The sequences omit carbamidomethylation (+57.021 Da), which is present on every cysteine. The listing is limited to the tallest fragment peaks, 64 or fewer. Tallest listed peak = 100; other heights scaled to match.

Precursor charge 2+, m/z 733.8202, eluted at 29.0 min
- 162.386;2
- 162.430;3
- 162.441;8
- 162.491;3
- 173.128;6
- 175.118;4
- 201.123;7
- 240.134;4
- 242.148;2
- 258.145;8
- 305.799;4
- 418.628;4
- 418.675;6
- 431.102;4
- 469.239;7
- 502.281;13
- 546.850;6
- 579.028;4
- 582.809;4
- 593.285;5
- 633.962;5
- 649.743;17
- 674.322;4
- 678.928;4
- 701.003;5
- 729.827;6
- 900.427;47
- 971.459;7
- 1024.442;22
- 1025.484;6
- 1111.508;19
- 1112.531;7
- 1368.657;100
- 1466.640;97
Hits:
- KES(+79.97)AAPEGDVPMR	0.99
PTMs: phosphorylation on S3 | Elemental formula: C57H96N17O24PS | Theoretical neutral mass: 1465.6272 Da | Bond coverage: 6 of 12 | Protein: Dihydropyrimidinase-related protein 5 (dpysl5b, A0A6P6NTF4) | Position in protein: 505-517 | Measured neutral mass: 1465.626 Da | Stretches of unproven order: K1-E2, S3-A4, P6-E7, G8-D9, V10-M12
Annotated peaks:
- 162.386;2 "unassigned"
- 162.430;3 "unassigned"
- 162.441;8 "unassigned"
- 162.491;3 "unassigned"
- 173.128;6 "unassigned"
- 175.118;4 "y1"
- 201.123;7 "unassigned"
- 240.134;4 "b2-H2O"
- 242.148;2 "unassigned"
- 258.145;8 "b2"
- 305.799;4 "unassigned"
- 418.628;4 "unassigned"
- 418.675;6 "unassigned"
- 431.102;4 "unassigned"
- 469.239;7 "b5-H3PO4"
- 502.281;13 "y4"
- 546.850;6 "unassigned"
- 579.028;4 "unassigned"
- 582.809;4 "unassigned"
- 593.285;5 "unassigned"
- 633.962;5 "unassigned"
- 649.743;17 "unassigned"
- 674.322;4 "y6"
- 678.928;4 "unassigned"
- 701.003;5 "unassigned"
- 729.827;6 "unassigned"
- 900.427;47 "y8"
- 971.459;7 "y9"
- 1024.442;22 "unassigned"
- 1025.484;6 "y10-NH3"
- 1111.508;19 "y11-H3PO4"
- 1112.531;7 "unassigned"
- 1368.657;100 "unassigned"
- 1466.640;97 "p"

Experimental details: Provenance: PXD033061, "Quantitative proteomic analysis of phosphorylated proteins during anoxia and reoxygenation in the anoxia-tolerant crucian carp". The origin of the sample is Carassius carassius. Sample conditions: material: brain; extract: phosphopeptides (TiO2 enrichment). Proteolysis: trypsin. MS/MS acquired on Q Exactive.